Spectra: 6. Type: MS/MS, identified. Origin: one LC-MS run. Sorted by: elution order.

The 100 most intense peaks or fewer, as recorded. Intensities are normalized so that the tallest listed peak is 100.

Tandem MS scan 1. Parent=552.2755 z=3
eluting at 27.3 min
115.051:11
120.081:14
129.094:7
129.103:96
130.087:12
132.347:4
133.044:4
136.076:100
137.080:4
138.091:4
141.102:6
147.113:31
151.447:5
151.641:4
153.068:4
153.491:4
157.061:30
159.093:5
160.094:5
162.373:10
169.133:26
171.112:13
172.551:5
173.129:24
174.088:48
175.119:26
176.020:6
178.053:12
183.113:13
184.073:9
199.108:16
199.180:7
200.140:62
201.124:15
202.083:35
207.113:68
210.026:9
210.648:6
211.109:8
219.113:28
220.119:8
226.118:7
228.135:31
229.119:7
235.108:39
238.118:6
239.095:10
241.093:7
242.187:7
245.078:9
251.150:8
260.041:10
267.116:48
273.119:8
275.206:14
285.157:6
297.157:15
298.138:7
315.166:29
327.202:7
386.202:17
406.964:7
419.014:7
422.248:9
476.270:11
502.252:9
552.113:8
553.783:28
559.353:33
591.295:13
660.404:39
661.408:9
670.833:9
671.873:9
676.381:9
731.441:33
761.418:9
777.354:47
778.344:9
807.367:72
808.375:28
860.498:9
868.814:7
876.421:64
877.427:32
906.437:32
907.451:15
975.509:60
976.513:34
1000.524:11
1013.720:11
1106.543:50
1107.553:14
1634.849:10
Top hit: NSIAYMDEATGNLKK (confidence 99%)
PTMs: none | Molecular formula: C70H115N19O25S | Organism: Salmo salar
Fragment assignments:
  136.076 Imm-Y
  129.103 y1-H2O
  975.509 y9
  1106.543 y10
  174.088 a2
  660.404 y6
  202.083 b2
  976.513 y9 M+1
  731.441 y7
  559.353 y5
  147.113 y1
  315.166 b3
  386.202 b4
  297.157 b3-H2O
  1107.553 y10 M+1
  275.206 y2
  130.087 y1-NH3
  661.408 y6 M+1
  860.498 y8
  184.073 b2-H2O
  670.833 y12++
  273.119 int. TGN
  298.138 b3-NH3
  285.157 int. GNL
  137.080 Imm-Y M+1

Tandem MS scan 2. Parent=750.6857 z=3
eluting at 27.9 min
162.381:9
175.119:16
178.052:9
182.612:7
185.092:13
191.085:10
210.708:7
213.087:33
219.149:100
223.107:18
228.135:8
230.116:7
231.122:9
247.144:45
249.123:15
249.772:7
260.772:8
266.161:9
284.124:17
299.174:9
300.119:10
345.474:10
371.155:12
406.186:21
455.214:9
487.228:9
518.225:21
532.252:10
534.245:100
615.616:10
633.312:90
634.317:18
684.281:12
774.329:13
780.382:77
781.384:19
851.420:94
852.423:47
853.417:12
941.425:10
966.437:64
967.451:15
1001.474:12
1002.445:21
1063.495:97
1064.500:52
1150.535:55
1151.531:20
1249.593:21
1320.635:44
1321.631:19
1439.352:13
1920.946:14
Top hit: VFEEC[Carbamidomethyl]HKAVSPDAFVQAC[Carbamidomethyl]R (confidence 99%)
PTMs: carbamidomethylation on C5 and carbamidomethylation on C18 | Molecular formula: C97H148N28O30S2 | Organism: Salmo salar
Fragment assignments:
  534.245 y4
  219.149 a2
  1063.495 y9
  851.420 y7
  633.312 y5
  780.382 y6
  966.437 y8
  1150.535 y10
  1064.500 y9 M+1
  852.423 y7 M+1
  247.144 b2
  1320.635 y12
  213.087 int. PD
  406.186 y3
  1249.593 y11
  1002.445 y17++
  1151.531 y10 M+1
  1321.631 y12 M+1
  781.384 y6 M+1
  634.317 y5 M+1
  284.124 int. PDA
  175.119 y1
  185.092 int. SP
  371.155 int. SPDA
  300.119 int. SPD
  532.252 y9++
  266.161 int. HK
  228.135 int. VQ

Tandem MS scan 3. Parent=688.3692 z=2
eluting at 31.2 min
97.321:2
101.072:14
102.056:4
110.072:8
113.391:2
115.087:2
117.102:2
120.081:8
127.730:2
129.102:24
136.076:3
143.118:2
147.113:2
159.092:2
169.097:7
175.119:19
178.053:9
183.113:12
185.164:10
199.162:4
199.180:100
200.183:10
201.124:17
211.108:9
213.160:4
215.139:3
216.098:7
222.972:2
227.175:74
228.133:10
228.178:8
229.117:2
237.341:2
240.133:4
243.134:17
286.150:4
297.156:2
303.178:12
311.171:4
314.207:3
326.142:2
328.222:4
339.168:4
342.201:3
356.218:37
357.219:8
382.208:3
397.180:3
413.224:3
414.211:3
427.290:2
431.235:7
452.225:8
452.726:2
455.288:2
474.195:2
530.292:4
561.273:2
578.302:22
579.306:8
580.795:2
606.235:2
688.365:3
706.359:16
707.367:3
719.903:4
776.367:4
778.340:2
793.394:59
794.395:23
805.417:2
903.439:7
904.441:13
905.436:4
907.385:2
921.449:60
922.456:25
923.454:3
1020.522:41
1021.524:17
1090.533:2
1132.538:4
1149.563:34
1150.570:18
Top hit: LLEVQSQFQQR (confidence 99%)
PTMs: none | Molecular formula: C60H98N18O19 | Organism: Salmo salar
Fragment assignments:
  199.180 a2
  227.175 b2
  921.449 y7
  793.394 y6
  1020.522 y8
  356.218 b3
  1149.563 y9
  922.456 y7 M+1
  794.395 y6 M+1
  578.302 y4
  175.119 y1
  1150.570 y9 M+1
  243.134 int. LE
  201.124 int. EV-CO
  1021.524 y8 M+1
  706.359 y5
  101.072 Imm-Q
  303.178 y2
  228.133 int. VQ
  200.183 a2 M+1
  211.108 int. EV-H2O
  228.178 b2 M+1
  120.081 Imm-F
  452.225 y7-H2O++
  357.219 b3 M+1
  579.306 y4 M+1
  431.235 y3
  903.439 y7-H2O
  216.098 int. QS
  776.367 y6-NH3
  286.150 y2-NH3
  328.222 a3
  1132.538 y9-NH3
  102.056 Imm-E
  215.139 int. LE-CO
  414.211 y3-NH3
  707.367 y5 M+1
  342.201 int. LEV
  923.454 y7 M+2
  688.365 prec++
  413.224 y3-H2O
  427.290 a4
  229.117 int. EV
  452.726 y7-H2O++ M+1
  455.288 b4
  561.273 y4-NH3

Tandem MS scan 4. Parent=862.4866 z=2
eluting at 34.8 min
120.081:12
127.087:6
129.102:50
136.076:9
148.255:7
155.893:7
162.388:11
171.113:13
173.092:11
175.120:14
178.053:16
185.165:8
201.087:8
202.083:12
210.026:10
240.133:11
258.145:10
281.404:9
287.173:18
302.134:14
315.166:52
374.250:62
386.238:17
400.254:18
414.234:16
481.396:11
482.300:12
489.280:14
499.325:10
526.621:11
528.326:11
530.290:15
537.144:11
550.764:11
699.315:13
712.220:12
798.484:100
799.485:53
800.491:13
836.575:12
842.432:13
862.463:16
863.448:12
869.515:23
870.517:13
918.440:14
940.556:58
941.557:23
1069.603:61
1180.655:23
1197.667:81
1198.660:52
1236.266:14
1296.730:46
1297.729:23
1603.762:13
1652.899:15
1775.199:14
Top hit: IGSGLVQEAAPLVDKAR (confidence 99%)
PTMs: none | Molecular formula: C75H130N22O24
Fragment assignments:
  798.484 y7
  1197.667 y11
  374.250 y3
  1069.603 y10
  940.556 y9
  799.485 y7 M+1
  1198.660 y11 M+1
  315.166 b4
  1296.730 y12
  869.515 y8
  1297.729 y12 M+1
  941.557 y9 M+1
  287.173 a4
  414.234 int. VDKA
  175.120 y1
  489.280 y4
  870.517 y8 M+1
  171.113 b2
  800.491 y7 M+2
  202.083 int. GSG
  240.133 b3-H2O
  173.092 int. EA-CO
  258.145 b3
  201.087 int. EA

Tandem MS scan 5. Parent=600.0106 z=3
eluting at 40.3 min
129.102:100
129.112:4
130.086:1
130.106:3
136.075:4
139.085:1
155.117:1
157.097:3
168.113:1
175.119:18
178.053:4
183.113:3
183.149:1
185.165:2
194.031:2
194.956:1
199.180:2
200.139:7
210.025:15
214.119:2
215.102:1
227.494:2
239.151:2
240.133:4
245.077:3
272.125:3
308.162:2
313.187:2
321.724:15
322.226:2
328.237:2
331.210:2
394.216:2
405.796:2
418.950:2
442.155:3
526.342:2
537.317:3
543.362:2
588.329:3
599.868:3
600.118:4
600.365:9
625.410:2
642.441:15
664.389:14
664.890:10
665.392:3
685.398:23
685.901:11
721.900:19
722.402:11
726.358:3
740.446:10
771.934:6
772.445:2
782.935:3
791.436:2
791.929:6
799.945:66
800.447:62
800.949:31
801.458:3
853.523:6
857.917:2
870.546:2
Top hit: AKGVDENTIIDVLVRR (confidence 90%)
PTMs: none | Molecular formula: C77H136N24O25 | Organism: Salmo salar
Fragment assignments:
  129.102 int. GV-CO
  799.945 y14++
  800.447 y14++ M+1
  800.949 y14++ M+2
  721.900 y12++
  175.119 y1
  642.441 y5
  321.724 y5++
  664.389 y11++
  722.402 y12++ M+1
  664.890 y11++ M+1
  740.446 y6-NH3
  200.139 b2
  853.523 y7-NH3
  129.112 Imm-R
  240.133 b3-NH3
  245.077 int. DE
  130.106 int. GV-CO M+1
  183.113 b2-NH3
  272.125 int. GVD
  157.097 int. GV
  665.392 y11++ M+2
  239.151 b3-H2O
  791.436 y14-NH3++
  870.546 y7
  526.342 y4-NH3
  322.226 y5++ M+1
  625.410 y5-NH3
  215.102 int. VD

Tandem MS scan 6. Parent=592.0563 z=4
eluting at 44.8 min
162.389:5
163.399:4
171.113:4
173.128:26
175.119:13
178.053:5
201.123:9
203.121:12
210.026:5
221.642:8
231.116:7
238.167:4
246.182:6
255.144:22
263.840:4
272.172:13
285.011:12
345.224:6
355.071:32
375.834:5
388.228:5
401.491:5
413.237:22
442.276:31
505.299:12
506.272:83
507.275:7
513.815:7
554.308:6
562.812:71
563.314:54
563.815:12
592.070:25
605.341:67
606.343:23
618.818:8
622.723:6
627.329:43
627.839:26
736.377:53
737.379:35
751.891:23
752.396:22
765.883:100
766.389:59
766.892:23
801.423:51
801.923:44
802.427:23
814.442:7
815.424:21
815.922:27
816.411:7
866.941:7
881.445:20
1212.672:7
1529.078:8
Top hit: RGQVLRDIADEYGGVMVSFPR (confidence 99%)
PTMs: none | Molecular formula: C103H165N31O31S
Fragment assignments:
  765.883 b14++
  506.272 y4
  562.812 b10++
  605.341 y5
  766.389 b14++ M+1
  563.314 b10++ M+1
  736.377 y6
  627.329 b11++
  737.379 y6 M+1
  815.922 b15++ M+1
  606.343 y5 M+1
  766.892 b14++ M+2
  255.144 y2-NH3
  413.237 b7++
  815.424 b15++
  272.172 y2
  175.119 y1
  203.121 int. VM-CO
  563.815 b10++ M+2
  505.299 b9++
  618.818 b11-NH3++
  231.116 int. VM
  507.275 y4 M+1

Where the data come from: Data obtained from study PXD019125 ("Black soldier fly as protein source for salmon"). The sample was prepared from Salmo salar. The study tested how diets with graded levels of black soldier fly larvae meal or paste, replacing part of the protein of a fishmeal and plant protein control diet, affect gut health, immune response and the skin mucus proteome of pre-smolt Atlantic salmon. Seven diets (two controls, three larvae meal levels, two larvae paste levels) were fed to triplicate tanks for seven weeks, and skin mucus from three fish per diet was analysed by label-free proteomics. Skin mucus soluble protein (20 µg in PBS, pH 8 with ammonium bicarbonate) digested with trypsin overnight; nanoLC (Ultimate 3000) coupled to Q Exactive LC-MS/MS; MaxQuant label-free (MaxLFQ) quantification against salmon proteome. The sample: material: skin mucus; time: 7 weeks of feeding. Digestion: trypsin. Which instrument and fragmentation? Q Exactive and HCD.